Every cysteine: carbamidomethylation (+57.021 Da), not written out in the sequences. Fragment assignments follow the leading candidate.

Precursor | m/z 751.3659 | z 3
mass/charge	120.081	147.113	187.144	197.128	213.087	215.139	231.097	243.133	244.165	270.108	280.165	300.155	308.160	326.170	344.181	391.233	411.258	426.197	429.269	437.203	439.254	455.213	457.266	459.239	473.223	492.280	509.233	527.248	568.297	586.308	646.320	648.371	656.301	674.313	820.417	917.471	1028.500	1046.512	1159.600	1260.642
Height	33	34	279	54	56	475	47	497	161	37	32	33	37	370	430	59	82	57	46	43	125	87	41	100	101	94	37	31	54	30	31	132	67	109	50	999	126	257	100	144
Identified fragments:
147.113 → y1
244.165 → y2
391.233 → y3
492.280 → y4
648.371 → y6
820.417 → y8
917.471 → y9
459.239 → y9++
1046.512 → y10
1159.600 → y11
1260.642 → y12
1028.500 → y10-H2O
187.144 → int(TI-CO)
197.128 → int(TI-H2O)
213.087 → int(ET-H2O)
215.139 → int(TI)
231.097 → int(ET)
243.133 → int(IE)
270.108 → int(PGD)
326.170 → int(IET-H2O)
344.181 → int(IET)
426.197 → int(PGDGV)
457.266 → int(IETI)
473.223 → int(ETIE)
527.248 → int(PGDGVT)
120.081 → imm(F)
Possible identities:
1. [+42.0106]-MSGEFRIETIEPGDGVTFPK: secure, 99%
Mods: acetylation on the N-terminus
Bonds covered: 10 of 19
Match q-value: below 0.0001
Observed mass: 2251.076 Da
Order not fixed by the main ion series: M1-E8, G13-D14, G15-V16

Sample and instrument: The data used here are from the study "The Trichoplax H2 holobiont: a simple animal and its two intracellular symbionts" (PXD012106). The sample derives from Trichoplax sp. H2. Experimental condition: material: whole animals. Protein cleavage by trypsin. Fragmentation was carried out by HCD, with Q Exactive as the instrument.